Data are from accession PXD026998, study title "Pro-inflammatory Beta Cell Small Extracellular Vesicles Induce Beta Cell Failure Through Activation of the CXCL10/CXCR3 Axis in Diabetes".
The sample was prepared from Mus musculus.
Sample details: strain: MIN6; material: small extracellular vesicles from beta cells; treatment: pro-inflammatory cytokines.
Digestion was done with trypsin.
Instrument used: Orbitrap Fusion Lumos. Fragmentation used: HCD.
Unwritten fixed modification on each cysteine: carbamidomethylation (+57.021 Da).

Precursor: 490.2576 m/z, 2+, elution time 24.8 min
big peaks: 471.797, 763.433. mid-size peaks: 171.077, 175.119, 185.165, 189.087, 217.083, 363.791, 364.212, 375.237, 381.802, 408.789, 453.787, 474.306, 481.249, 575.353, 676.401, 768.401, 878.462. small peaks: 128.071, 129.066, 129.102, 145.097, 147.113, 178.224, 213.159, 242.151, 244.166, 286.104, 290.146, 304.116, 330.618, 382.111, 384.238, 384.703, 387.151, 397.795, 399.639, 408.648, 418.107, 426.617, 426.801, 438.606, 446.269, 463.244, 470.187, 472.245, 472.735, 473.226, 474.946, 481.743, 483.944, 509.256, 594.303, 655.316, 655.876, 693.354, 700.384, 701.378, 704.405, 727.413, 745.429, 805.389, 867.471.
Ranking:
1. TDSTTVTVR, near certain, 99%
Mods: none
Formula: C39H70N12O17
Calculated monoisotopic mass: 978.4982 Da
Backbone bonds with an ion: 7 of 8
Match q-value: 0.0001
Protein: Protocadherin Fat 4 (Fat4, Q2PZL6)
Species: Mus musculus
Precursor neutral mass: 978.501 Da
Order not shown by the fragments: T7-V8
Identified fragments:
175.119: y1
189.087: a2
217.083: b2
286.104: b3-18
304.116: b3
375.237: y3
387.151: b4-18
474.306: y4
481.249: precursor-18(2+)
481.743: precursor-17(2+)
575.353: y5
676.401: y6
745.429: y7-18
763.433: y7
805.389: b8
878.462: y8